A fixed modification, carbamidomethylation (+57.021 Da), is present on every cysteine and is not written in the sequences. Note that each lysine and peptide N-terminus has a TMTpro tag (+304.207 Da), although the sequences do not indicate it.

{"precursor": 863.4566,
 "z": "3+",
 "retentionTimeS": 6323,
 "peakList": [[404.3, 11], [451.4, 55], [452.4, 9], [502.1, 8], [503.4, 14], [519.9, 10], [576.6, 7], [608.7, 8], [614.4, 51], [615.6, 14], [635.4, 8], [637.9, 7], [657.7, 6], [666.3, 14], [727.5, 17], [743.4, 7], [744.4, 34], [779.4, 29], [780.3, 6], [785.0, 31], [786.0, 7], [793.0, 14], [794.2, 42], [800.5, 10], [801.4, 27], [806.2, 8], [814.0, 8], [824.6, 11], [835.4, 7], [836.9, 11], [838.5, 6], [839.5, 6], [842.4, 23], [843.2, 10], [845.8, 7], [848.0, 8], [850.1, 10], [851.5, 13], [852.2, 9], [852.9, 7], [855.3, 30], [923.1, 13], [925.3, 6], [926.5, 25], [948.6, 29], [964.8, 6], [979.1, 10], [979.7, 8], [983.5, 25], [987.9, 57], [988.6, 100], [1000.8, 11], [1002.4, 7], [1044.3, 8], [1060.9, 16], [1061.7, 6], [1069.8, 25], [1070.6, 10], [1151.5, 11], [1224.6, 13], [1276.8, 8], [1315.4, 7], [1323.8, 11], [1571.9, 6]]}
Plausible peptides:
#1 NM[Oxidation]LTEELYGNTFQLYK 0.90
Error: -0.4 ppm
Explained intensity: 35%
Cleavages seen: 8 of 15
Protein match: Pumilio homolog 3 (PUM3, Q15397)
Organism: Homo sapiens
Measured neutral mass: 2587.348 Da
Residues the ladder does not order: N1-E6, G9-N10, F12-Q13
Marked peaks:
m/z 987.9: b14(2+)
m/z 451.4: y1
m/z 614.4: y2
m/z 794.2: b11(2+)
m/z 785.0: b11-18(2+)
m/z 1069.8: b15(2+)
m/z 727.5: y3
m/z 615.6: y2 iso1
m/z 1151.5: b7
m/z 519.9: b6(2+)
m/z 979.1: b14-18(2+)
m/z 452.4: y1 iso1
m/z 502.1: y5(2+)
m/z 637.9: y8(2+)
m/z 743.4: b10(2+)
m/z 657.7: b8(2+)
m/z 838.5: y4-17

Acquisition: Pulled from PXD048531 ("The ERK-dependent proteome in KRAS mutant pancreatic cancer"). The origin of the sample is Homo sapiens. Sample conditions: material: cultured cells; health: pancreatic ductal adenocarcinoma (KRAS mutant); extract: total peptides (global proteome); multiplexed conditions: SCH772984 1 uM vs vehicle (DMSO), 1 h and 24 h; fraction: 16. Protease: trypsin. Instrument: Orbitrap Fusion Lumos (fragmentation by CID). Low-resolution MS/MS; allow 0.5 m/z on fragment masses.